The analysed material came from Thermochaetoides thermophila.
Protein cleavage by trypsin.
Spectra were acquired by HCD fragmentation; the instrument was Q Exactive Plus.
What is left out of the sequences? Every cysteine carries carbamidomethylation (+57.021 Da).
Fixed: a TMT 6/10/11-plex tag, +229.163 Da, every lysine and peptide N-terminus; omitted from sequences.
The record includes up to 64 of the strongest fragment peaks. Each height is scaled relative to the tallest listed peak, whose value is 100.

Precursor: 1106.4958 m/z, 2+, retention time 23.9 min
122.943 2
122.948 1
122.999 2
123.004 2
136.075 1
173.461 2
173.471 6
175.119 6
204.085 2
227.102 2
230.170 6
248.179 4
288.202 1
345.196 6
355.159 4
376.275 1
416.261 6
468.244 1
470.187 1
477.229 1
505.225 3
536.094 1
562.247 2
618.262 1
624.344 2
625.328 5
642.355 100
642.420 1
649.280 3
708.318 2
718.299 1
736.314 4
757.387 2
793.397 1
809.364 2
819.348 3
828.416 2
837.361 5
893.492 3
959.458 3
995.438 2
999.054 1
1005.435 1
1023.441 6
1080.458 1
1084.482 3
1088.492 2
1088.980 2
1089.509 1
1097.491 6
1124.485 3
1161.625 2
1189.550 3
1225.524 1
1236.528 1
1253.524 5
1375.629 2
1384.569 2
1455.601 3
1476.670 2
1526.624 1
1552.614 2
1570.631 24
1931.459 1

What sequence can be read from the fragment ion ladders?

The neutral mass is 2210.977 Da for the 2+ precursor at m/z 1106.4958.

The y series goes from the C-terminus, and its starting value is water plus a proton (19.018):
y1 175.119: +156.101 = R
y2 288.202: +113.083 = L/I
y3 416.261: +128.059 = Q
y5 642.355: +226.094 = possibly E + P (order not shown)
y6 757.387: +115.032 = D
y7 828.416: +71.029 = A
y8 959.458: +131.042 = M
y9 1088.492: +129.034 = E
y10 1189.550: +101.058 = T
y11 1375.629: +186.079 = W
y12 1476.670: +101.041 = T
Subtract the last y ion from the whole peptide (MH+): 735.31 = a stretch of undetermined residues

b-ion ladder, read starting at the N-terminus, from a single proton (1.007):
b1 345.196: +344.189 = D with the terminal +229.16
b2 505.225: +160.029 = C(+57.02)
b3 562.247: +57.022 = G
b4 649.280: +87.033 = S
b5 736.314: +87.034 = S
b6 837.361: +101.047 = T
b7 1023.441: +186.080 = W
b8 1124.485: +101.044 = T
b9 1253.524: +129.039 = E
b10 1384.569: +131.045 = M
b11 1455.601: +71.032 = A
b12 1570.631: +115.030 = D

From these steps alone: DCGSSTWTEMAD(226.094 Da)QLR. L is written for L/I.

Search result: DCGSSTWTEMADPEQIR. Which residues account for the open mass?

226.094 = PE (calculated 226.095)
Its calculated mass is 2210.978 Da, and the precursor gives 2210.977.

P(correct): 0.99
Ion assignments: {"y1": 175.12, "int(PE)": 227.10, "intact tag": 230.17, "y2": 288.20, "b1": 345.20, "int(PEQ)": 355.16, "y3": 416.26, "int(PEQI)": 468.24, "int(DPEQ)": 470.19, "a2": 477.23, "b2": 505.23, "b3": 562.25, "y5-H2O": 624.34, "y5-NH3": 625.33, "y5": 642.36, "b4": 649.28, "a5": 708.32, "b5-H2O": 718.30, "b5": 736.31, "y6": 757.39, "a6": 809.36, "b6-H2O": 819.35, "y7": 828.42, "b6": 837.36, "y8": 959.46, "a7": 995.44, "b7-H2O": 1005.44, "b7": 1023.44, "y9": 1088.49, "parent-H2O²⁺": 1097.49, "b8": 1124.49, "y10": 1189.55, "a9": 1225.52, "b9": 1253.52, "y11": 1375.63, "b10": 1384.57, "b11": 1455.60, "y12": 1476.67, "b12-H2O": 1552.61, "b12": 1570.63}